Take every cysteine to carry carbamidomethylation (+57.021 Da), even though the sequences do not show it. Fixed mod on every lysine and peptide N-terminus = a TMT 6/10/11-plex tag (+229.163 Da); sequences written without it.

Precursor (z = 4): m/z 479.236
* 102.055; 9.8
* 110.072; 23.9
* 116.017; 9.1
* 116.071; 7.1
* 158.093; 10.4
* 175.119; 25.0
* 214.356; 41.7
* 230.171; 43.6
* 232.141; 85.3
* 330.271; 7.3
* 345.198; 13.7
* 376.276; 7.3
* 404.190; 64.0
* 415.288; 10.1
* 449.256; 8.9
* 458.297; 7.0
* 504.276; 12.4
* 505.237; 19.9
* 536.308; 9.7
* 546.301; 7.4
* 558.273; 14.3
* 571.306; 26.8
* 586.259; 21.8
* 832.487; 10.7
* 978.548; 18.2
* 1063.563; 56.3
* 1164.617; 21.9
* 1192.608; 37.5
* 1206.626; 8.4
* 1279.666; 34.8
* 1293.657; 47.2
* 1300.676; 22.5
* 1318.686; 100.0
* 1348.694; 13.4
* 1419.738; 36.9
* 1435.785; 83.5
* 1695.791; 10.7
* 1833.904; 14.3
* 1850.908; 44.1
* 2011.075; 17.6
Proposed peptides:
#1 DSCGKGEM(+15.99)ATGNGR - highly likely, 90%
Matched intensity: 28%; Protein match: Prefoldin subunit 3 (VBP1, P61758); Species: Homo sapiens; Residues whose order the peaks leave open: S2-G6, M8-N12
Peaks accounted for: 232.141 y2, 1063.563 b6, 230.171 cleaved tag, 1192.608 b7, 175.119 y1, 1164.617 a7, 345.198 b1, 158.093 y1-NH3, 102.055 imm E

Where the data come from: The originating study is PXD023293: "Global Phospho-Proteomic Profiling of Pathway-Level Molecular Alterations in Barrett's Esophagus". The specimen is from Homo sapiens. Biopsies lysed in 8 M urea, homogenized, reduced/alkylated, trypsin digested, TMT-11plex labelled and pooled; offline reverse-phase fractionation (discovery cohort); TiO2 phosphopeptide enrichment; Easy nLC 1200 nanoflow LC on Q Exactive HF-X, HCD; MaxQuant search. Sample conditions: material: esophageal biopsy; multiplexed: Barrett's esophagus, paired adjacent normal and non-Barrett's control biopsies. The proteins were cleaved with trypsin. The instrument in this experiment was Q Exactive HF-X. Note that fragments of known charge are reported as if singly charged.